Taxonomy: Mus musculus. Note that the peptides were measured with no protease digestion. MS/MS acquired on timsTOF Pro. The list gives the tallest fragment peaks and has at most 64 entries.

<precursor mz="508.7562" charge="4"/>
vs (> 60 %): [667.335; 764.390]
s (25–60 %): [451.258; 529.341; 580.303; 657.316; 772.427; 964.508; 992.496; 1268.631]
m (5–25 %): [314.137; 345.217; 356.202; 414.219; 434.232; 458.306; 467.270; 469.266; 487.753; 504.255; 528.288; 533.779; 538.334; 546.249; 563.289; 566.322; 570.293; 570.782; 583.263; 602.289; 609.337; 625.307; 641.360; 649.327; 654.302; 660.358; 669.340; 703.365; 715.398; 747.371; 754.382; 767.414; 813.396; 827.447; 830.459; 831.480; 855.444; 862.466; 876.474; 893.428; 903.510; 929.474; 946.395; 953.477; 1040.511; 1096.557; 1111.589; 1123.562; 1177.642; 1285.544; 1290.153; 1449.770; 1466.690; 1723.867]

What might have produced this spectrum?
[Gln->pyro-Glu]-QRAKVAMSHFEPSEYIR, very strong, 99%

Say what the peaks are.
434.23: y_3-NH3 | 451.26: y_3 | 467.27: b_4 | 487.75: b_9-H2O++ | 504.26: prec-H2O++++ | 563.29: y_4-NH3 | 570.29: b_10++ | 580.30: y_4 | 649.33: y_5-H2O | 667.34: y_5 | 747.37: y_6-NH3 | 764.39: y_6 | 827.45: a_8 | 855.44: b_8 | 893.43: y_7 | 964.51: a_9 | 992.50: b_9 | 1040.51: y_8 | 1268.63: b_11 | 1466.69: y_12